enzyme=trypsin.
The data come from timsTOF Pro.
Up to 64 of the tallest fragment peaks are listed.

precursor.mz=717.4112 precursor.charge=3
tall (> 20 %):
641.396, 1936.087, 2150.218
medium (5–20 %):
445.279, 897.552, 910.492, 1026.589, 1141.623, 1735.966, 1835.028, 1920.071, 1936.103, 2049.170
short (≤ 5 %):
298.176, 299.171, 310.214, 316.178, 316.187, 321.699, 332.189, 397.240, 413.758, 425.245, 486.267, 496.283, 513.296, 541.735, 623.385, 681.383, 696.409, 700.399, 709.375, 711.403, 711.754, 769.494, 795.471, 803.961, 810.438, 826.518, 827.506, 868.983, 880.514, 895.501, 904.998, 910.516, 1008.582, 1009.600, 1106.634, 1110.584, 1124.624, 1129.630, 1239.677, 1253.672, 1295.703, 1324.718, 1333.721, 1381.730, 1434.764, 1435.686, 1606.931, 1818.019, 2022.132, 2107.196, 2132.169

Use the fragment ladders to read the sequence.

The precursor's neutral mass is 2149.212 Da, given m/z 717.4112 and charge 3+.

The y-ion series, read from the C-terminus, with a start of 19.018 (water plus a proton):
y? 332.189: +313.171 = a gap that this step does not resolve
y? 445.279: +113.090 = L/I
y? 641.396: +196.117 = a gap that may be P + V (this step gives no order)
y? 769.494: +128.098 = K
y? 826.518: +57.024 = G
y? 897.552: +71.034 = A
y? 1026.589: +129.037 = E
y? 1141.623: +115.034 = D
y? 1606.931: +465.308 = a gap that this step does not resolve
y? 1735.966: +129.035 = E
y? 1835.028: +99.062 = V
y? 1936.087: +101.059 = T
y? 2049.170: +113.083 = L/I
Beyond the last y ion, up to the whole peptide (MH+): 101.05 = T

The b-ion series, read from the N-terminus, with a start of 1.007 (one proton):
b? 316.187: +315.180 = a gap that this step does not resolve
b? 700.399: +384.212 = a gap that this step does not resolve
b? 1009.600: +309.201 = a gap that this step does not resolve
b? 1124.624: +115.024 = D
b? 1253.672: +129.048 = E
b? 1324.718: +71.046 = A
b? 1381.730: +57.012 = G

The complement of y 1606.931 lies 156.10 from b 700.399: R

What the steps support is TLTVER[309.201]DEAGK[196.117]L[313.171]; they leave the rest open. Any L could be I.

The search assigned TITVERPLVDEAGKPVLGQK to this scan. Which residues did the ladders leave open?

309.201 Da is PLV, whose residues add up to 309.205.
196.117 Da is PV, whose residues add up to 196.121.
313.171 Da is GQK, whose residues add up to 313.175.
The whole peptide comes to 2149.211 Da, against 2149.212 measured.

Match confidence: 99%
Labelled peaks:
- 1936.087: y(18)
- 2150.218: p
- 641.396: y(6)
- 897.552: y(9)
- 1835.028: y(17)
- 1026.589: y(10)
- 2049.170: y(19)
- 445.279: y(4)
- 1141.623: y(11)
- 1735.966: y(16)
- 826.518: y(8)
- 1818.019: y(17)-NH3
- 1124.624: b(10)
- 332.189: y(3)
- 769.494: y(7)
- 1606.931: y(15)
- 310.214: PLV internal
- 700.399: b(6)
- 1253.672: b(11)
- 298.176: b(3)-H2O
- 1009.600: b(9)
- 316.187: b(3)
- 880.514: y(9)-NH3
- 1324.718: b(12)
- 486.267: TVER internal
- 1008.582: y(10)-H2O
- 803.961: y(15)++
- 1106.634: b(10)-H2O
- 711.403: p-H2O+++
- 299.171: LGQ internal
- 1381.730: b(13)
- 413.758: y(8)++
- 397.240: b(4)-H2O